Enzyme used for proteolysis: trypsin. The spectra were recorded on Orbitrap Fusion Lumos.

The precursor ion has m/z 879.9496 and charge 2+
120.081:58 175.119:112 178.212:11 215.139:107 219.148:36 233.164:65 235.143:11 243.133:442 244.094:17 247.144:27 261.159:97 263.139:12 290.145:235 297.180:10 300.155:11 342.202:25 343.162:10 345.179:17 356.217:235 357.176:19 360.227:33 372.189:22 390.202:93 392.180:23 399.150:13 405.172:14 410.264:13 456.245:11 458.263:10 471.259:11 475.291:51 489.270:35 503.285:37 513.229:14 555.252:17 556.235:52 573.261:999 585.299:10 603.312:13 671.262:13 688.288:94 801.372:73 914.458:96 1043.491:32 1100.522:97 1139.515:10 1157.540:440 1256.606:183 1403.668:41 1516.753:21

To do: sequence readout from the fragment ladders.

Given a precursor m/z of 879.9496 and a charge of 2+, the neutral mass equals 1757.885 Da.

y ions, from the C-terminus, starting at water plus a proton (19.018):
y1 175.119: +156.101 = R
y2 290.145: +115.026 = D
y3 405.172: +115.027 = D
y5 573.261: +168.089 = possibly A + P
y6 688.288: +115.027 = D
y7 801.372: +113.084 = L/I
y8 914.458: +113.086 = L/I
y9 1043.491: +129.033 = E
y10 1100.522: +57.031 = G
y11 1157.540: +57.018 = G
y12 1256.606: +99.066 = V
y13 1403.668: +147.062 = F
y14 1516.753: +113.085 = L/I
What is left from the last y ion to MH+: 242.14 = possibly E + L/I, or K + N

b series read N-terminus first; origin at a proton (1.007):
b2 243.133: +242.126 = possibly E + L/I, or K + N
b3 356.217: +113.084 = L/I
b4 503.285: +147.068 = F

That gives <242.126>LFVGGELLD<168.089>DDR; these steps do not settle the rest. Leu and Ile weigh the same, so both are written L.

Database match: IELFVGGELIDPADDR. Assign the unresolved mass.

- IE: calculated 242.127, observed 242.126
- PA: calculated 168.090, observed 168.089
The peptide's calculated mass is 1757.884 Da.

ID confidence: 99%
Peak labels:
175.119 y1
290.145 y2
405.172 y3
573.261 y5
688.288 y6
801.372 y7
914.458 y8
1043.491 y9
1100.522 y10
1157.540 y11
1256.606 y12
1403.668 y13
1516.753 y14
243.133 b2
356.217 b3
503.285 b4
555.252 y5-H2O
556.235 y5-NH3
671.262 y6-NH3
215.139 a2
475.291 a4
219.148 int(FV-CO)
233.164 int(LF-CO)
244.094 int(GGE)
247.144 int(FV)
261.159 int(LF)
300.155 int(GEL)
342.202 int(LID)
343.162 int(VGGE)
357.176 int(GGEL)
360.227 int(LFV)
372.189 int(ELF-H2O)
390.202 int(ELF)
399.150 int(DPAD)
489.270 int(ELFV)
120.081 imm(F)